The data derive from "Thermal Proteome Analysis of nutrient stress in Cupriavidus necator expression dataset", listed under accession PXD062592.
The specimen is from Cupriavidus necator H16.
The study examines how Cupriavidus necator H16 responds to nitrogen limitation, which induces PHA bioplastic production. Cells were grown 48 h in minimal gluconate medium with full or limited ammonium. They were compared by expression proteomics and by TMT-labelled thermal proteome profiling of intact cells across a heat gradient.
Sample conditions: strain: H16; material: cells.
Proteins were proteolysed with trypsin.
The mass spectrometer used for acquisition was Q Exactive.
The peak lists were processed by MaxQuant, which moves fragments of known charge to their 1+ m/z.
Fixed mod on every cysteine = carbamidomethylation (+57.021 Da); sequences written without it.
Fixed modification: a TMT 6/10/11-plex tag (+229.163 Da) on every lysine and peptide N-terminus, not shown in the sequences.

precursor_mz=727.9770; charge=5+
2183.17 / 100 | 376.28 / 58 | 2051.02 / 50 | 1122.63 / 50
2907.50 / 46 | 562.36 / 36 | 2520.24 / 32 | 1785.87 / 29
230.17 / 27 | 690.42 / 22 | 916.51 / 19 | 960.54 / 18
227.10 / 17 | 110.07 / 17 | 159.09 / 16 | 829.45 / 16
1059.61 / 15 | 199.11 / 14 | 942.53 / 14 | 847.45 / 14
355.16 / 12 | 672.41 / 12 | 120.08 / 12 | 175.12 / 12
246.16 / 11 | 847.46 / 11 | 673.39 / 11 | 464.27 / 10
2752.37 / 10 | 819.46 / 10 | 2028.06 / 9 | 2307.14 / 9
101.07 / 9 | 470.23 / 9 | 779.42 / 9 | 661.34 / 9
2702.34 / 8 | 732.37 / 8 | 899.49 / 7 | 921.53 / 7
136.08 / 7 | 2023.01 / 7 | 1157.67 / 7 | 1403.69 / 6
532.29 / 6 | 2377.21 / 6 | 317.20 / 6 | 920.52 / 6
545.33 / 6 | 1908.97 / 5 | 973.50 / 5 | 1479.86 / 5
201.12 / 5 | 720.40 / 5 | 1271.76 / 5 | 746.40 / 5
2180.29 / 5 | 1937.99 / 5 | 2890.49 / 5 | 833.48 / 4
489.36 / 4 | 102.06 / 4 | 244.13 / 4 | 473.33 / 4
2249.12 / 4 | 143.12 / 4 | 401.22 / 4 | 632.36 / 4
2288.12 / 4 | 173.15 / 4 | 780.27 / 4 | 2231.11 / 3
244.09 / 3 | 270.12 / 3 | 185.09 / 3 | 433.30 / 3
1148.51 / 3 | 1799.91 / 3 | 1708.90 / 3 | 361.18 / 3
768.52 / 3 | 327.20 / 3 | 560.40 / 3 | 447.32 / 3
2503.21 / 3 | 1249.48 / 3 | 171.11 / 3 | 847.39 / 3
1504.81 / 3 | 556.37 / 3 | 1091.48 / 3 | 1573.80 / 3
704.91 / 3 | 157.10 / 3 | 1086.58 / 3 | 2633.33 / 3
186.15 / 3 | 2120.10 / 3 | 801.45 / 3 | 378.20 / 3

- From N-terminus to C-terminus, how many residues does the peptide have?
  It has 28 residues.

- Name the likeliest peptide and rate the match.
  1. SFPANTIVVLHACCHNPTGVDLSPEQWK | 0.99

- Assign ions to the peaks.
  376.28 (y1) | 562.36 (y2) | 690.42 (y3) | 819.46 (y4) | 916.51 (y5) | 317.20 (b1) | 464.27 (b2) | 632.36 (b4) | 746.40 (b5) | 847.45 (b6) | 960.54 (b7) | 1059.61 (b8) | 1271.76 (b10) | 704.91 (b11(2+)) | 1479.86 (b12) | 1799.91 (b14) | 2051.02 (b16) | 2249.12 (b18) | 2520.24 (b21) | 2633.33 (b22) | 545.33 (y2-NH3) | 672.41 (y3-H2O) | 673.39 (y3-NH3) | 801.45 (y4-H2O) | 401.22 (y4-H2O(2+)) | 899.49 (y5-NH3) | 829.45 (b6-H2O) | 942.53 (b7-H2O) | 2231.11 (b18-H2O) | 2288.12 (b19-H2O) | 2503.21 (b21-NH3) | 2702.34 (b23-H2O) | 2023.01 (a16) | 157.10 (internal GV) | 171.11 (internal PT-CO) | 185.09 (internal SP) | 199.11 (internal PT) | 201.12 (internal LS) | 227.10 (internal PE) | 355.16 (internal PEQ) | 470.23 (internal PTGVD) | 101.07 (immonium Q) | 102.06 (immonium E) | 110.07 (immonium H) | 120.08 (immonium F) | 159.09 (immonium W) | 230.17 (whole tag)

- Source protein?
  Aminotransferase (tyrB1, Q0KCH9), residues 170 to 197.

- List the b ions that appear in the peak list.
  b1, b2, b4, b5, b6, b7, b8, b10, b11, b12, b14, b16, b18, b21 and b22.

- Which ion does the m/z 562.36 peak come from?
  The signal at m/z 562.36 corresponds to y2, namely the last 2 residues (WK), charge 1+.